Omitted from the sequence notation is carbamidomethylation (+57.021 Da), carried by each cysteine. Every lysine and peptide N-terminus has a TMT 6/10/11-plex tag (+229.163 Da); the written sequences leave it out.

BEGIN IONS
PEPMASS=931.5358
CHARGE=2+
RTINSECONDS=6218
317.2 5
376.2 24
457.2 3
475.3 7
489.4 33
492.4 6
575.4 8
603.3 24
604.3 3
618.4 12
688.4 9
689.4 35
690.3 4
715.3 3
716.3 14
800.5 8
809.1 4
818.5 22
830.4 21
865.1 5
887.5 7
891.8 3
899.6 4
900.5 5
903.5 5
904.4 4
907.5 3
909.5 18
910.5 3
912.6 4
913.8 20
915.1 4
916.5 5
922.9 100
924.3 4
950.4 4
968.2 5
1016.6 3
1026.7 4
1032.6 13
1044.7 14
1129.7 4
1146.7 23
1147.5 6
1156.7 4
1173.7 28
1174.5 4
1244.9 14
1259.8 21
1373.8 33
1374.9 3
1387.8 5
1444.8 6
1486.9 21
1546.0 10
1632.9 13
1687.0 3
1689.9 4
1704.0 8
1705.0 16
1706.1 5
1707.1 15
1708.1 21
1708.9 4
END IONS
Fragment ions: {"y1 +K": 376.2, "y2 +I": 489.4, "y3 +E": 618.4, "y4 +A": 689.4, "y5 +E": 818.5, "y7 +TL": 1032.6, "y8 +N": 1146.7, "y9 +L": 1259.8, "y10 +Q": 1387.8, "y11 +G": 1444.8, "y12 +T": 1546.0, "b1 +S": 317.2, "b3 +TG": 475.3, "b4 +Q": 603.3, "b5 +L": 716.3, "b6 +N": 830.4, "b8 +TL": 1044.7, "b9 +E": 1173.7, "b10 +A": 1244.9, "b11 +E": 1373.8, "b12 +I": 1486.9, "y5-H2O": 800.5, "y8-NH3": 1129.7, "b8-H2O": 1026.7, "b9-NH3": 1156.7, "a4": 575.4, "a5": 688.4, "a7": 903.5, "a8": 1016.6, "precursor-H2O++": 922.9, "b4 isotope": 604.3, "y4 isotope": 690.3, "y8 isotope": 1147.5, "b9 isotope": 1174.5, "b11 isotope": 1374.9}
Match: STGQLNTLEAEIK, high, 99%
Modified residues: only the fixed ones | Calculated mass: 1861.0562 Da | Matched intensity: 73% | Backbone bonds with an ion: 11 of 12 | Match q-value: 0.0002

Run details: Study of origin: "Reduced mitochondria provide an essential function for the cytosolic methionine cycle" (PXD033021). Sample source (organism): Paratrimastix pyriformis. Experimental condition: material: cells; tmt channels: differential centrifugation subcellular fractions (LOPIT). Proteolysis: trypsin. Spectra were acquired by CID fragmentation; the instrument was Orbitrap Fusion. Fragment m/z values are accurate only to about 0.5.